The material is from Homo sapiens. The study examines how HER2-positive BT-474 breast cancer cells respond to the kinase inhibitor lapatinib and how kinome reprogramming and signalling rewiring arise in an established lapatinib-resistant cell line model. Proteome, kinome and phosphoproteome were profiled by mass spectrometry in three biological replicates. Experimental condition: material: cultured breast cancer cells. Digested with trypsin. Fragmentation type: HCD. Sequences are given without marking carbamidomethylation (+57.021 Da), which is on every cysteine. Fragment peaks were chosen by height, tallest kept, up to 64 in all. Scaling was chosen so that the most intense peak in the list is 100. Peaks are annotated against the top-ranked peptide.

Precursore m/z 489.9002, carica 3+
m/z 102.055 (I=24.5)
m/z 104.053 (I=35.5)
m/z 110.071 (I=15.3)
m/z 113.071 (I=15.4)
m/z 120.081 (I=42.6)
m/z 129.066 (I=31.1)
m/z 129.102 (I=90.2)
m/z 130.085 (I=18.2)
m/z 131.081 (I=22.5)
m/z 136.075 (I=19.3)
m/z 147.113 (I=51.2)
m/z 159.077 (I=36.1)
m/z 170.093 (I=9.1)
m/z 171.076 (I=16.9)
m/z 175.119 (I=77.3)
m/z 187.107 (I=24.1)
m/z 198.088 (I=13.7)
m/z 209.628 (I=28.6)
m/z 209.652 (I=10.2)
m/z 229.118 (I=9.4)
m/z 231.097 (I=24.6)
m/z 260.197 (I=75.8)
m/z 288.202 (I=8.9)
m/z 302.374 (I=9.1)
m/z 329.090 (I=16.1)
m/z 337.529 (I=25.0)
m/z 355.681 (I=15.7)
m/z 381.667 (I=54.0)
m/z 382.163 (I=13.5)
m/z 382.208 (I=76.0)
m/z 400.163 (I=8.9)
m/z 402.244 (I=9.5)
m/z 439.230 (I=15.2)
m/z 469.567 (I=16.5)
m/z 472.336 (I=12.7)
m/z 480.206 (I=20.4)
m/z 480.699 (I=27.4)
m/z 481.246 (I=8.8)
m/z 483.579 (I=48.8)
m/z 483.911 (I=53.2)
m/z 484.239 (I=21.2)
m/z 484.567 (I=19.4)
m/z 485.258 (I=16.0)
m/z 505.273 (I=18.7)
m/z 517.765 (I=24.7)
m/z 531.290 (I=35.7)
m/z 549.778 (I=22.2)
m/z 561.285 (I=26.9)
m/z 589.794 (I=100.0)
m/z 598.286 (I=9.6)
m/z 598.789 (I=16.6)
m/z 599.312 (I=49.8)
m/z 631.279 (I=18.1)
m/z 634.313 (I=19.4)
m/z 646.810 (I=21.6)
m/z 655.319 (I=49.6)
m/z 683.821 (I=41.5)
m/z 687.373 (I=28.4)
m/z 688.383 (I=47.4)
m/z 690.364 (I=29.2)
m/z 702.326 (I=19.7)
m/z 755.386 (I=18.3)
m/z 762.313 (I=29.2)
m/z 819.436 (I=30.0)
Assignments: {"147.11": "y1+", "505.27": "y5+", "634.31": "y6+", "819.44": "y8+", "517.77": "y11++", "561.29": "y12++", "589.79": "y13++", "655.32": "y14++", "683.82": "y15++", "159.08": "b2+", "129.10": "y1-H2O+", "130.09": "y1-NH3+", "646.81": "y14-NH3++", "131.08": "a2+", "102.06": "imm. E", "104.05": "imm. M", "120.08": "imm. F"}
Candidates, best first:
  TGMGSGSAGKEGGPFK (prob. 0.99)
Mods: none
Formula: C61H98N18O22S
Bond coverage: 9 of 15
Taxon: Homo sapiens
Neutral mass: 1466.679 Da
Order not fixed by the main ion series: G6-A8, G9-K10, G12-F15